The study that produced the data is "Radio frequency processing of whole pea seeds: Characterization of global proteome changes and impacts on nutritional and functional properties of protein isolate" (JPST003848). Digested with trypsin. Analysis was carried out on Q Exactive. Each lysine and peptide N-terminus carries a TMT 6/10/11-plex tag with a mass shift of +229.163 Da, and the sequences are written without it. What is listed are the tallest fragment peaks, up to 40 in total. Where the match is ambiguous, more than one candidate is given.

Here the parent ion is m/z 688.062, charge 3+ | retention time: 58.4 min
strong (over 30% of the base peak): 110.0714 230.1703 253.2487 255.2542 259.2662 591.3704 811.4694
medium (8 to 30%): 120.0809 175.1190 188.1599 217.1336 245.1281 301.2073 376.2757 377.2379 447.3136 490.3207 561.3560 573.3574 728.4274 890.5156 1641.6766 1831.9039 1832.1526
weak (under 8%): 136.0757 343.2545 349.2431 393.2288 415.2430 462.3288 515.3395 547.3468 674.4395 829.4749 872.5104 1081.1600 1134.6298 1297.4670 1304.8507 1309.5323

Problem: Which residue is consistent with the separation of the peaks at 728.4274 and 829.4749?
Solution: The spacing comes out at 101.0475. That corresponds to threonine (T), residue mass 101.0477.

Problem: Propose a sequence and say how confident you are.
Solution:
- FITHTVPFSEINKA | 0.99

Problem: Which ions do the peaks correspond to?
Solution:
imm(H): 110.0714
imm(F): 120.0809
tag ion: 230.1703
a1: 349.2431
b1: 377.2379
b5²⁺: 415.2430
y2: 447.3136
a2: 462.3288
b2: 490.3207
y3: 561.3560
b3-H2O: 573.3574
b3: 591.3704
y4: 674.4395
b4: 728.4274
b5-H2O: 811.4694
b5: 829.4749
y6-H2O: 872.5104
y6: 890.5156
y8: 1134.6298